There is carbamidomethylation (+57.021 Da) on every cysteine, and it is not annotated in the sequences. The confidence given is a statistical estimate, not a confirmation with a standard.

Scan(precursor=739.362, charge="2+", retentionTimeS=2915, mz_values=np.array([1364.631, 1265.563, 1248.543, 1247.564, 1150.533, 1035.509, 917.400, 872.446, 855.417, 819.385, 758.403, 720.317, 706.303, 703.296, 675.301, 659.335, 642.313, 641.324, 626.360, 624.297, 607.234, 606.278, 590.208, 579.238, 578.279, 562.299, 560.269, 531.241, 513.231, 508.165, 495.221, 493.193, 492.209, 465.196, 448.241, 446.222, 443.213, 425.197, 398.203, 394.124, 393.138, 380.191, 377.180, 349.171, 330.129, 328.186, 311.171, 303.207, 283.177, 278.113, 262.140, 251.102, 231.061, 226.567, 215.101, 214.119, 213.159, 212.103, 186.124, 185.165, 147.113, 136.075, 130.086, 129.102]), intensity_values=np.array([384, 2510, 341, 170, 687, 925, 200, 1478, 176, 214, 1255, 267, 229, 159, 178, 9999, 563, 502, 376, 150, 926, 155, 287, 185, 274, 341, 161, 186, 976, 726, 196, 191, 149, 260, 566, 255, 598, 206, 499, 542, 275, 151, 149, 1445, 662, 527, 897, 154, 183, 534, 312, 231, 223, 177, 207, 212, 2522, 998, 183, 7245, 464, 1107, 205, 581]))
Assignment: IVDDYNVPNVSDK, 99%
PTMs: none | Explained intensity: 89% | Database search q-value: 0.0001 | Neutral mass: 1476.709 Da
Fragment matches: 147.113 y1 +K, 262.140 y2 +D, 349.171 y3 +S, 448.241 y4 +V, 659.335 y6 +PN, 758.403 y7 +V, 872.446 y8 +N, 1035.509 y9 +Y, 1150.533 y10 +D, 1265.563 y11 +D, 1364.631 y12 +V, 213.159 b2 +IV, 328.186 b3 +D, 443.213 b4 +D, 606.278 b5 +Y, 720.317 b6 +N, 819.385 b7 +V, 129.102 y1-H2O, 130.086 y1-NH3, 641.324 y6-H2O, 642.313 y6-NH3, 855.417 y8-NH3, 1248.543 y11-NH3, 703.296 b6-NH3, 185.165 a2, 578.279 a5, 186.124 internal NV-CO, 212.103 internal PN, 214.119 internal NV, 215.101 internal VD, 231.061 internal DD, 278.113 internal YN, 311.171 internal NVP, 330.129 internal VDD, 377.180 internal YNV, 393.138 internal DYN, 394.124 internal DDY, 398.203 internal PNVS, 492.209 internal DYNV, 493.193 internal VDDY, 508.165 internal DDYN, 513.231 internal PNVSD, 136.075 immonium Y

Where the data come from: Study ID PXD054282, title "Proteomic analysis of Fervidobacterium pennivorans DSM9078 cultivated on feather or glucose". The sample was sourced from Fervidobacterium pennivorans DSM 9078. Sample conditions: strain: DSM 9078; genome: CP003260. The peptides come from proteins digested with trypsin. Note that the instrument was Orbitrap Exploris 480.